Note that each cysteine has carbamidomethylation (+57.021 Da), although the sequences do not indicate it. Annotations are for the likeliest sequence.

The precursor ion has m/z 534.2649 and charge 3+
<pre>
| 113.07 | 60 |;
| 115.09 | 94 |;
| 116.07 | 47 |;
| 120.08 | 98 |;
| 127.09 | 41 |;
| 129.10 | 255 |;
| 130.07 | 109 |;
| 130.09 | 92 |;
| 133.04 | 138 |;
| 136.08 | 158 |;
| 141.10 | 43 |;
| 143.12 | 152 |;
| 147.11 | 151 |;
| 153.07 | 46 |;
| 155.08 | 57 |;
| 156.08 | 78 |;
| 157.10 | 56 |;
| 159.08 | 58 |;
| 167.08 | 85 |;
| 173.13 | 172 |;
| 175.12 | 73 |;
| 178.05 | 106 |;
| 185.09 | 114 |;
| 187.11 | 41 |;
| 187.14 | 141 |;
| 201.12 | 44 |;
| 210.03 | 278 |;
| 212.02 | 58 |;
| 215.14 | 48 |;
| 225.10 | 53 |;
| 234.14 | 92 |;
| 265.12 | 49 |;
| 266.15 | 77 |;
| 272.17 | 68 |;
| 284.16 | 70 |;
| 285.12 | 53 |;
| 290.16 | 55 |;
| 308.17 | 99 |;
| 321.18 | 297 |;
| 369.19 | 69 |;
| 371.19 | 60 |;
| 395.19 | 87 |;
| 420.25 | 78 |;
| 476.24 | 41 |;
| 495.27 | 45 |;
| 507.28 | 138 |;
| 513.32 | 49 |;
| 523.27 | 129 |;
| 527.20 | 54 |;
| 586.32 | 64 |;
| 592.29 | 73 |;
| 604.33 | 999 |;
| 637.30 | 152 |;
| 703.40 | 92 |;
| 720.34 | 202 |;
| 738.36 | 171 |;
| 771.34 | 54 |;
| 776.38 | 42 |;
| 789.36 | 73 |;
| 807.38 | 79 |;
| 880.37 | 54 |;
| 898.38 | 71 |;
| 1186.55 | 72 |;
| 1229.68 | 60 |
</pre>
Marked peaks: [(147.11, "y1"), (234.14, "y2"), (321.18, "y3"), (420.25, "y4"), (507.28, "y5"), (604.33, "y6"), (703.40, "y7"), (308.17, "b3"), (523.27, "b6"), (637.30, "b7"), (738.36, "b8"), (898.38, "b9"), (129.10, "y1-H2O"), (130.09, "y1-NH3"), (586.32, "y6-H2O"), (290.16, "b3-H2O"), (720.34, "b8-H2O"), (880.37, "b9-H2O"), (143.12, "a2"), (157.10, "int. PS-CO"), (167.08, "int. PS-H2O"), (185.09, "int. PS"), (187.11, "int. SV"), (225.10, "int. HS"), (266.15, "int. VPS-H2O"), (284.16, "int. VPS"), (371.19, "int. PSVS"), (133.04, "Imm-C(cam)")]
Candidate: GIHSGANTCVPSVSSK
Confidence: very high, 99%
Next best: n/a
Calculated mass: 1599.7675 Da; Matched intensity: 59%; Bond coverage: 11 of 15; Species: Homo sapiens; Stretches of unproven order: G1-H3, S4-A6

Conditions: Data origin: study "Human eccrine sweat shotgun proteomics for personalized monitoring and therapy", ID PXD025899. The biological material was derived from Homo sapiens. The sample: material: eccrine sweat; clinical group: healthy. Proteins were proteolysed with trypsin. The experiment used Q Exactive Plus as its mass spectrometer. Peaks come from MaxQuant's processed lists, in which most multiply charged fragments are given as 1+.